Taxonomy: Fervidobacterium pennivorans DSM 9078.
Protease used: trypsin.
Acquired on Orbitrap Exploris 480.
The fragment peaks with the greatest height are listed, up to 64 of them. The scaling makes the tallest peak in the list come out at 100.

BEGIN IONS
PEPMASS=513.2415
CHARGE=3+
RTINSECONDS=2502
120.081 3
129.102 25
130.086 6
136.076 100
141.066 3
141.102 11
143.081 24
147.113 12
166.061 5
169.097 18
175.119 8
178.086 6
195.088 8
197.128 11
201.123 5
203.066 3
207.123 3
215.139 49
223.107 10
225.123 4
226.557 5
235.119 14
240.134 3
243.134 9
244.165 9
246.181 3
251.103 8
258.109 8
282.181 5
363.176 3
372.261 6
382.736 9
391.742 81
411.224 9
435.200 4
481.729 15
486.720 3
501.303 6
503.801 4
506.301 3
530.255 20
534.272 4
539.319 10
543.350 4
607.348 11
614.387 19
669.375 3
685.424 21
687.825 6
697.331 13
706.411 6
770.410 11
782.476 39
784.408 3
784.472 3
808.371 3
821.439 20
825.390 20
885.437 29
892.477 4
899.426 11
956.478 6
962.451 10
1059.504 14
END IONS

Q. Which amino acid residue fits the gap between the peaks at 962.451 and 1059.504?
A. The residue matching the gap of 97.053 is proline (P), residue mass 97.053.

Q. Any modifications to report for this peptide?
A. No modifications to list.

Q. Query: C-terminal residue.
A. Arginine, symbol R.

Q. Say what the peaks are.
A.
mz,ion
136.08,imm(Y)
175.12,y_1
223.11,a_2
251.10,b_2
363.18,internal PHQ
435.20,y_3
481.73,y_7++
530.26,y_8++
534.27,y_4
687.83,y_11++
697.33,y_5
808.37,y_6-NH3
825.39,y_6
962.45,y_7
1059.50,y_8

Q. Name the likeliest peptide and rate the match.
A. YSDLPHQYVMER, firm, 99%